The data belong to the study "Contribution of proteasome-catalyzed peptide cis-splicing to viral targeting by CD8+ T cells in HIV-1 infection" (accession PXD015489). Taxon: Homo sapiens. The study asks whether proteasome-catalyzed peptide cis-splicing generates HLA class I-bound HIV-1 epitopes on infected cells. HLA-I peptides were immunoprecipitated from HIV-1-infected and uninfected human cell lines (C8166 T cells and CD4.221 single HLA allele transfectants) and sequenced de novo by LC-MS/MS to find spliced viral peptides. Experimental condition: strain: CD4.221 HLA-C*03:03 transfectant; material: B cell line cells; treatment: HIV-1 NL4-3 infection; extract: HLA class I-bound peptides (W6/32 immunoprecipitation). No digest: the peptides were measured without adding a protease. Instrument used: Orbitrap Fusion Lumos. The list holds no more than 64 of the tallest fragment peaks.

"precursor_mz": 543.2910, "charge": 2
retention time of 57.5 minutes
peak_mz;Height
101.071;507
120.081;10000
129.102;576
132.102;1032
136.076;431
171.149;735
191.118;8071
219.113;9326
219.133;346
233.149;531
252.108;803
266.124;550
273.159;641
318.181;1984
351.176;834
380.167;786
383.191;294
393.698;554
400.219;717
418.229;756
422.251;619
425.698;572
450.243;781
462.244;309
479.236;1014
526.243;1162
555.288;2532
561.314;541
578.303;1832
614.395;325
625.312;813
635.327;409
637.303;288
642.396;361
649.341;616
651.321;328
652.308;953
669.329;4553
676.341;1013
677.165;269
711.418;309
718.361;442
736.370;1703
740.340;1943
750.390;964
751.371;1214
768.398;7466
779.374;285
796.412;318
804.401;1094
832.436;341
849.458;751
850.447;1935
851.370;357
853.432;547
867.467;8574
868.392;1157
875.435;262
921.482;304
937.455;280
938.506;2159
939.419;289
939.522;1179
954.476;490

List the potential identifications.
FAVVNHQGTL (prob. 0.99)

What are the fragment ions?
y(1) 132.102, y(2) 233.149, y(4) 418.229, y(5) 555.288, y(6) 669.329, y(7) 768.398, y(8) 867.467, y(9) 938.506, b(2) 219.113, b(3) 318.181, b(7) 796.412, b(8) 853.432, b(9) 954.476, y(4)-H2O 400.219, y(6)-NH3 652.308, y(7)-H2O 750.390, y(7)-NH3 751.371, y(8)-H2O 849.458, y(8)-NH3 850.447, y(9)-NH3 921.482, b(6)-NH3 651.321, b(9)-NH3 937.455, a(2) 191.118, internal NH 252.108, internal HQ 266.124, internal VNH 351.176, internal NHQ 380.167, internal VVNH 450.243, internal VNHQ 479.236, imm Q 101.071, imm F 120.081

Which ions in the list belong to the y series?
y1, y2, y4, y5, y6, y7, y8 and y9.